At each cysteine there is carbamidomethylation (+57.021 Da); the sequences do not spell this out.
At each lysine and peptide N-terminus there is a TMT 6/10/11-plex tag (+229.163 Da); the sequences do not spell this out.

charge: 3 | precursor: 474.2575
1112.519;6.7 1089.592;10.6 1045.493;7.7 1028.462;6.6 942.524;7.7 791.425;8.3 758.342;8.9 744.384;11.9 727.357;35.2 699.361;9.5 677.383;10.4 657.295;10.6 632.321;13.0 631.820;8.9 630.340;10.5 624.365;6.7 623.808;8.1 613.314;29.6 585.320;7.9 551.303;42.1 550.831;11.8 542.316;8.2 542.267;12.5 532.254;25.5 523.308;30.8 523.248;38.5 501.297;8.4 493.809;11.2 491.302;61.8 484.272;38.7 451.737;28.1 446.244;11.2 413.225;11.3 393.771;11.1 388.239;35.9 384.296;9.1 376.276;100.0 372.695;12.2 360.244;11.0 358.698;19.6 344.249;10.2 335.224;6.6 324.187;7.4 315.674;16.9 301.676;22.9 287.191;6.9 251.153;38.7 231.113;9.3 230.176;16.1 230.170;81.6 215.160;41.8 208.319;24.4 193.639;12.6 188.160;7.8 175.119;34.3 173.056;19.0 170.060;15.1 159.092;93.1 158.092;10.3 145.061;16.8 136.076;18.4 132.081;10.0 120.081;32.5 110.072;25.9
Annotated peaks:
y1 +K 376.276
y2 +D 491.302
y3 +W 677.383
y4 +N 791.425
b1^2 +R 193.639
b2 +D 501.297
b2^2 251.153
b3 +E 630.340
b3^2 315.674
b4 +N 744.384
b4^2 372.695
b6 +WD 1045.493
b6^2 523.248
b2-NH3 484.272
b3-NH3 613.314
b4-NH3 727.357
b6-NH3 1028.462
imm. W 159.092
whole tag 230.170
Ranked matches:
1) RDENWDK (almost certain, 99%)
Chemical formula: C56[13C]8H99N15[15N]2O19
Calculated mass: 1419.7512 Da
Precursor mass error: -0.4 ppm
Matched intensity: 47%
Backbone bonds with an ion: 6 of 6
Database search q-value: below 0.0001
Taxon: Homo sapiens
Precursor neutral mass: 1419.751 Da
Order taken from the database: none
Apparently also in the isolation window: GTYLTDETHR (3+, m/z 474.58): y1 175.119, b2 388.239, y3 413.225, y4 542.267, b3 551.303, y5 657.295, y6 758.342

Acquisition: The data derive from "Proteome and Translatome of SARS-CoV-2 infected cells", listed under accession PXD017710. The sample material stems from Homo sapiens. Recorded for this sample: run type: fraction series; material: cells; fraction: 2. The enzyme used for digestion was trypsin. Note that the data were acquired on Q Exactive HF with HCD fragmentation.